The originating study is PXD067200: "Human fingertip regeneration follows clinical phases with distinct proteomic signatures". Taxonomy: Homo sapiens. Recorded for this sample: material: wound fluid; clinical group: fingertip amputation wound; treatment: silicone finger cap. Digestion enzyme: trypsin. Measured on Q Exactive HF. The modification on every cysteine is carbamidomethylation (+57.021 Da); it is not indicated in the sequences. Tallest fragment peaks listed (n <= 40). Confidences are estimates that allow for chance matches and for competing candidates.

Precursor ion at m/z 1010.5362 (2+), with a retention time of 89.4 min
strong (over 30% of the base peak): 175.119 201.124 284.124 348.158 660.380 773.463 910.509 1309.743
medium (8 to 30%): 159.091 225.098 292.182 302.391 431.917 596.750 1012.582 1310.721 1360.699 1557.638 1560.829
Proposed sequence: SLM[Oxidation]LSYNAITHLPAGIFR (fairly confident)
Mods: oxidation on M3 | Calculated monoisotopic mass: 2019.0612 Da | Matched intensity: 56% | Bond coverage: 7 of 17 | Residues the ladder does not order: S1-L2, L4-Y6, N7-T10, P13-F17
Assignments:
- 175.119: y1
- 201.124: b2
- 348.158: b3
- 660.380: y6
- 773.463: y7
- 910.509: y8
- 1309.743: y12
- 1360.699: b12